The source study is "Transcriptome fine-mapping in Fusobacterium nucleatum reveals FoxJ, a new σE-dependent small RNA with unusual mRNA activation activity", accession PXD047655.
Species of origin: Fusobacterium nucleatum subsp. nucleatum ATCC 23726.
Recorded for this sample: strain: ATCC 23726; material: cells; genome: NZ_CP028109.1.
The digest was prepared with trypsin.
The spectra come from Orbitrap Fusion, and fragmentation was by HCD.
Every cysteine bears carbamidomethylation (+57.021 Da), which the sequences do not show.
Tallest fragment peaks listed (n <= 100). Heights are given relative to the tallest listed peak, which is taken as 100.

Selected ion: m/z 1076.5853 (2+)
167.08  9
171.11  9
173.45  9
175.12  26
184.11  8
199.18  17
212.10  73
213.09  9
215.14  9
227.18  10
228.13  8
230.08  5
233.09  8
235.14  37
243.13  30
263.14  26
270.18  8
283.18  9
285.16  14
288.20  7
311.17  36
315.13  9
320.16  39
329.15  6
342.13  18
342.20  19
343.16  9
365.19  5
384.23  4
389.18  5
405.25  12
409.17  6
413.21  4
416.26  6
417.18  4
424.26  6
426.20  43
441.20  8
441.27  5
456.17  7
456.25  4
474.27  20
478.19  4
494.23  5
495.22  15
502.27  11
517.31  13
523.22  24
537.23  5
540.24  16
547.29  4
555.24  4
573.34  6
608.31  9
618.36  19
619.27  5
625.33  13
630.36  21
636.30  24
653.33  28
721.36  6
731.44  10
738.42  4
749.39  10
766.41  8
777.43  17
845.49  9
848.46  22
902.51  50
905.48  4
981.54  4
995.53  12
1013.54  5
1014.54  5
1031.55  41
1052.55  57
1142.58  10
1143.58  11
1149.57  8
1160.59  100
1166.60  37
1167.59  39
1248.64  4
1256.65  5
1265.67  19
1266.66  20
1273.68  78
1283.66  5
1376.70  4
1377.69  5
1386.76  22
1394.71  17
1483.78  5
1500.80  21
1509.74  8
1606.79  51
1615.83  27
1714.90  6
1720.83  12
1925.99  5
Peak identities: 175.12 y1 +R | 288.20 y2 +L | 416.26 y3 +Q | 517.31 y4 +T | 618.36 y5 +T | 731.44 y6 +L | 845.49 y7 +N | 902.51 y8 +G | 1031.55 y9 +E | 1160.59 y10 +E | 1273.68 y11 +I | 1386.76 y12 +L | 1500.80 y13 +N | 1615.83 y14 +D | 1714.90 y15 +V | 1925.99 y17 +PN | 227.18 b2 +IL | 766.41 b7 | 1013.54 y9-H2O | 1142.58 y10-H2O | 1143.58 y10-NH3 | 1256.65 y11-NH3 | 1483.78 y13-NH3 | 749.39 b7-NH3 | 199.18 a2 | 738.42 a7 | 285.16 int GNL | 311.17 int PNV | 329.15 int NVD | 343.16 int DNL | 424.26 int LPNV | 426.20 int PNVD | 456.25 int DNLI | 540.24 int PNVDN | 653.33 int PNVDNL | 1014.54 y9-H2O isotope
Assignment: ILPNVDNLIEEGNLTTQLR
Reliability: 99%
Formula: C93H158N26O32; Calculated monoisotopic mass: 2151.1535 Da; Error: +1.2 ppm; Cleavages seen: 16 of 18; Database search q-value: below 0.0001; Precursor neutral mass: 2151.156 Da; Stretches of unproven order: P3-N4